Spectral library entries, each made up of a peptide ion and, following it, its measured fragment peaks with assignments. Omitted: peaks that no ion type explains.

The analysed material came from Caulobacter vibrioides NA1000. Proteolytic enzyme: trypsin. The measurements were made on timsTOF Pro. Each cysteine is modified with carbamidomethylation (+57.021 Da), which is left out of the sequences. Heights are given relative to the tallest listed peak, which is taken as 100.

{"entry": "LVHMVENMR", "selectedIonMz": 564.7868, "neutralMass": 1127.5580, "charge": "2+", "peaks": [
  {"Mz": 269.1080, "int": 7.8, "ann": "int. HM"},
  {"Mz": 322.2259, "int": 3.2, "ann": "a(3)"},
  {"Mz": 332.2109, "int": 3.3, "ann": "b(3)-18"},
  {"Mz": 350.2225, "int": 5.0, "ann": "b(3)"},
  {"Mz": 420.2022, "int": 6.2, "ann": "y(3)"},
  {"Mz": 508.2407, "int": 6.2, "ann": "y(8)^2+"},
  {"Mz": 549.2501, "int": 10.9, "ann": "y(4)"},
  {"Mz": 648.3121, "int": 42.1, "ann": "y(5)"},
  {"Mz": 762.3236, "int": 5.5, "ann": "y(6)-17"},
  {"Mz": 779.3553, "int": 49.9, "ann": "y(6)"},
  {"Mz": 916.4142, "int": 100.0, "ann": "y(7)"}
]}
Probability: 99%